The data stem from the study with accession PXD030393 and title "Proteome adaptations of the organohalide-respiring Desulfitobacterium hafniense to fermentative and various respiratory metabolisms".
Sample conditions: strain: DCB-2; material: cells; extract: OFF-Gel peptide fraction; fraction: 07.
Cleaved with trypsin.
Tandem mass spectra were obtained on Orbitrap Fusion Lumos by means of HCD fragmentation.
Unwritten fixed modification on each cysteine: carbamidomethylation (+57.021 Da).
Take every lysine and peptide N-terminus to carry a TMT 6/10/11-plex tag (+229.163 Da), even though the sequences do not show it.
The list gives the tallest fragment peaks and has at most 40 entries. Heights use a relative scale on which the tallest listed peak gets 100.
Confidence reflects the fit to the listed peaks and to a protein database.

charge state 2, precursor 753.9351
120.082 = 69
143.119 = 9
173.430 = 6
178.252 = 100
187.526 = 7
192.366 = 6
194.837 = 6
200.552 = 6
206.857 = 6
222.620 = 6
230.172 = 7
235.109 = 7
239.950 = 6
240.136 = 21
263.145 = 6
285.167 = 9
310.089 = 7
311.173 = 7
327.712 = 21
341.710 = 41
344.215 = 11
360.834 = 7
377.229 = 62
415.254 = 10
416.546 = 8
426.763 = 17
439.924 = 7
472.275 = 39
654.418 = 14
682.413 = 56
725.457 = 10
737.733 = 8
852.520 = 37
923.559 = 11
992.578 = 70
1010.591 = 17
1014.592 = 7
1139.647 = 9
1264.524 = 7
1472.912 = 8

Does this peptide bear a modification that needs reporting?
No, there is none to report.

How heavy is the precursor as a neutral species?
1505.856 Da, which is the difference m/z − 1.00728 multiplied by 2.

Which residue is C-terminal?
Phenylalanine, written F.

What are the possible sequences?
NAGPIAVASFIAF
Assignment confidence: 99%

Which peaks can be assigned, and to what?
Imm-F 120.082 | cleaved tag 230.172 | internal SF 235.109 | b1 344.215 | b2 415.254 | b3 472.275 | a5 654.418 | b5 682.413 | b7 852.520 | b8 923.559 | b9-H2O 992.578 | b9 1010.591 | b10-H2O 1139.647

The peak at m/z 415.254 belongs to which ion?
m/z 415.254 = b2; the first 2 residues (NA), charge 1+.